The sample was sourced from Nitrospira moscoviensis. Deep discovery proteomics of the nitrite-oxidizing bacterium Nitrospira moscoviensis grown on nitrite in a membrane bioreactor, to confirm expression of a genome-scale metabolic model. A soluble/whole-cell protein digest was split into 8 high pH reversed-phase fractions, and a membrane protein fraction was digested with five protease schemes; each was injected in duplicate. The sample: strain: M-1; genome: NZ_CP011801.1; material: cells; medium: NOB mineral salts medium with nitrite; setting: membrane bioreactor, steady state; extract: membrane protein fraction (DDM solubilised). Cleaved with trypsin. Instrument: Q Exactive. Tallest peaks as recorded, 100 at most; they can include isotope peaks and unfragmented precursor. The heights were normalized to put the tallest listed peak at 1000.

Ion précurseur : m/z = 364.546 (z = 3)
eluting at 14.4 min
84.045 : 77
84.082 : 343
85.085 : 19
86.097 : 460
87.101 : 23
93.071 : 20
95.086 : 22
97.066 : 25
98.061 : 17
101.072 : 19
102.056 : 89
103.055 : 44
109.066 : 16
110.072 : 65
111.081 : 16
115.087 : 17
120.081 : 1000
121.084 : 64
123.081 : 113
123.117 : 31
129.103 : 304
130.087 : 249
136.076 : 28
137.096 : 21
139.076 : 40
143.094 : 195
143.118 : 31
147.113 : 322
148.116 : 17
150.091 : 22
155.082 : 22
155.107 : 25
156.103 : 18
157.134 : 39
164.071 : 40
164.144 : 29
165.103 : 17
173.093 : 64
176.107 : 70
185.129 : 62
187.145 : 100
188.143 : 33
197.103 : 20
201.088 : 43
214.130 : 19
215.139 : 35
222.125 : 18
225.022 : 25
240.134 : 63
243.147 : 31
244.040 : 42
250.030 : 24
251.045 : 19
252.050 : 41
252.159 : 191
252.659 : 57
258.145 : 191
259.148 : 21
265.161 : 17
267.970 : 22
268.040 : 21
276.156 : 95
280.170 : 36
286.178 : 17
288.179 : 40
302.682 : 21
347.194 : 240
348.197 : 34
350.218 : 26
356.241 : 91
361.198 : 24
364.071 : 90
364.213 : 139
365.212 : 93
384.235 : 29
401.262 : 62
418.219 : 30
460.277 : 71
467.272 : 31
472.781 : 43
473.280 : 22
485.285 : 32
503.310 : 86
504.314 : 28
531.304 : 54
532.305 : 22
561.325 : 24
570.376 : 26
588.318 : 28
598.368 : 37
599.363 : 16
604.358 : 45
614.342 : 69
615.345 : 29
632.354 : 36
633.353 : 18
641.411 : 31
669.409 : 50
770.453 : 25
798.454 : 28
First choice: FGRGLTLAEK
Confidence: 0.99
Molecular formula: C49H82N14O14
Monoisotopic mass: 1090.6135 Da
Intensity explained: 65%
Bond coverage: 8 of 9
From protein: Aconitate hydratase A (acnA, A0A0K2G845)
Residues: 24-33
Residues whose order the peaks leave open: G2-R3
Explained peaks: 84.045: immonium E-H2O, 84.082: immonium K-NH3, 85.085: immonium K-NH3 13C, 86.097: immonium L/I, 87.101: immonium L/I 13C, 102.056: immonium E, 120.081: immonium F, 121.084: immonium F 13C, 129.103: y1-H2O, 130.087: y1-NH3, 147.113: y1, 148.116: y1 13C, 157.134: LA-CO internal, 173.093: AE-CO internal, 185.129: LA internal, 187.145: LT-CO internal, 201.088: AE internal, 214.130: GR internal, 215.139: LT internal, 258.145: y2-H2O, 259.148: y2-H2O 13C, 276.156: y2, 286.178: TLA internal, 347.194: y3, 348.197: y3 13C, 361.198: b3, 384.235: GRGL internal, 418.219: b4, 460.277: y4, 472.781: y9²⁺, 473.280: y9²⁺ 13C, 503.310: a5, 504.314: a5 13C, 531.304: b5, 532.305: b5 13C, 561.325: y5, 604.358: a6, 614.342: b6-H2O, 615.345: b6-H2O 13C, 632.354: b6, 633.353: b6 13C, 798.454: b8-H2O